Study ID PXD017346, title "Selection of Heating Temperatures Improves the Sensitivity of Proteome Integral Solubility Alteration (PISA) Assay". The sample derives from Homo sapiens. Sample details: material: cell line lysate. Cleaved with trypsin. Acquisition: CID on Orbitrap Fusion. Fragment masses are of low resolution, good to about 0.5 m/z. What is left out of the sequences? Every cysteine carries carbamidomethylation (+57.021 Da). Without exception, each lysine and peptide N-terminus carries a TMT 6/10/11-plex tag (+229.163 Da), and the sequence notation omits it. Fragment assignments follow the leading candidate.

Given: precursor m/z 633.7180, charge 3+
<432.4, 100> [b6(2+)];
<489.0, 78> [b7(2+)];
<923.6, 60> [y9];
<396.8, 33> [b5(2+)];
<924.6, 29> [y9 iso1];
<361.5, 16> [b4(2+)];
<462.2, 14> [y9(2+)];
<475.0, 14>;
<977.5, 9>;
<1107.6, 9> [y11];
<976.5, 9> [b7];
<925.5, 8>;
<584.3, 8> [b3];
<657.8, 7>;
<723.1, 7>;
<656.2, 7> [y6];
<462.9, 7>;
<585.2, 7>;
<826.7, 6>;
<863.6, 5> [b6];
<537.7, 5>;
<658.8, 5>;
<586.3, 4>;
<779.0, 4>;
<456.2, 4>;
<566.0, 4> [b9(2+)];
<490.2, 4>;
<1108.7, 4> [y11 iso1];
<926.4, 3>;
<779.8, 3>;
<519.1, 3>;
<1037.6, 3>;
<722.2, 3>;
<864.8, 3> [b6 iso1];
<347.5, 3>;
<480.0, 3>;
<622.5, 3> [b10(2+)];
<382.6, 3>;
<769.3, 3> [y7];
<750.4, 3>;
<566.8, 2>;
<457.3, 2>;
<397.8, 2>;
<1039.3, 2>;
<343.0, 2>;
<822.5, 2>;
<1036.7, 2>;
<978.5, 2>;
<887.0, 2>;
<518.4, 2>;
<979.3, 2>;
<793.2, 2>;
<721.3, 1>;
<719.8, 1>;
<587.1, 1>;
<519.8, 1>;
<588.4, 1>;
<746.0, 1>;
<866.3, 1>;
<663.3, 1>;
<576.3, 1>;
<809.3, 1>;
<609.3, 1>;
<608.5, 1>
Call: LLQHAALPGLAELPAR
Estimated confidence: 0.99
Modified residues: only the fixed ones | Formula: C84[13C]4H148N23[15N]O22 | Calculated mass: 1898.1305 Da | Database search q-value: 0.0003 | Protein match: Transmembrane protein 64 (TMEM64, Q6YI46) | Position in protein: 15-30 | Precursor neutral mass: 1898.132 Da | Order taken from the database: L1-Q3, P8-G9, A11-R16